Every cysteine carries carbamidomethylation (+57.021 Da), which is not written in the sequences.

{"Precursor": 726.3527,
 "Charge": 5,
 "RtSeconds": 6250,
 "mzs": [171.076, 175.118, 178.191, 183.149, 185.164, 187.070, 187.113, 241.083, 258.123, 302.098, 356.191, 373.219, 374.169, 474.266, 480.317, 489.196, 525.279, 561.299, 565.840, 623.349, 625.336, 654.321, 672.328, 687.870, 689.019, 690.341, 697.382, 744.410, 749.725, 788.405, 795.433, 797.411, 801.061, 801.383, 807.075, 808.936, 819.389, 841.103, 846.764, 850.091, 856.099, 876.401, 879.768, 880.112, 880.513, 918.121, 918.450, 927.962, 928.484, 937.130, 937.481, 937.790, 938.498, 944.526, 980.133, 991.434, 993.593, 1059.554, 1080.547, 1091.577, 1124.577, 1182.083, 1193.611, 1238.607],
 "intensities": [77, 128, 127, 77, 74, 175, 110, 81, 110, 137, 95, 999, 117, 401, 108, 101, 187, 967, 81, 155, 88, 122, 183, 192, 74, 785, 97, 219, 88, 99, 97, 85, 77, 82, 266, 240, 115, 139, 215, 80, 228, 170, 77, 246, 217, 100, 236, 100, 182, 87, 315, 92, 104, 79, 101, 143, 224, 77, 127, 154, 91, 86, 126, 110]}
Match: LLRPSLAELHDELEKEPFEDGFAN[Deamidated]GEESTPTR
Probability correct: 90%
Modified residues: deamidation on N24
Chemical formula: C158H243N41O57
Calculated mass: 3626.7377 Da
Explained intensity: 68%
Cleavages seen: 20 of 31
Protein: Solute carrier family 12 member 2 (SLC12A2, P55011)
Location: 238-269
Measured neutral mass: 3626.727 Da
What each peak is: {"y3": 373.219, "y5": 561.299, "y6": 690.341, "y4": 474.266, "b21+++": 807.075, "b14++": 808.936, "b24+++ isotope": 918.450, "b22+++": 856.099, "b9": 993.593, "b13++": 744.410, "b8": 880.513, "b12++": 687.870, "y6-H2O": 672.328, "b16-H2O++": 928.484, "internal AN[Deamidated]": 187.070, "y8": 876.401, "b11++": 623.349, "y9": 991.434, "internal EDG": 302.098, "y1": 175.118, "internal EPF": 374.169, "y7": 819.389, "y3++": 187.113, "internal PFED": 489.196, "b26+++": 980.133, "b24+++": 918.121, "y3-NH3": 356.191, "b16+++": 625.336, "b19+++": 749.725, "b25+++": 937.130, "y7-H2O": 801.383, "b10++": 565.840, "b23+++": 879.768, "b18++": 1059.554}

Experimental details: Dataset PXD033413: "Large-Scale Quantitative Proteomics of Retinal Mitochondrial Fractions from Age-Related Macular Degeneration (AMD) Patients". Organism(s): Homo sapiens. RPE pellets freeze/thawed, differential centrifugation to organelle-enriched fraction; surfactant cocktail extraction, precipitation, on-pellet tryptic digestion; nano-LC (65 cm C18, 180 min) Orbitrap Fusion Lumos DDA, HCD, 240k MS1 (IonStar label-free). Sample details: material: retinal pigment epithelium, organelle-enriched fraction; clinical group: early AMD (Minnesota Grading System stage 2). Enzymatic digestion was performed using trypsin. The instrument in this experiment was Orbitrap Fusion Lumos.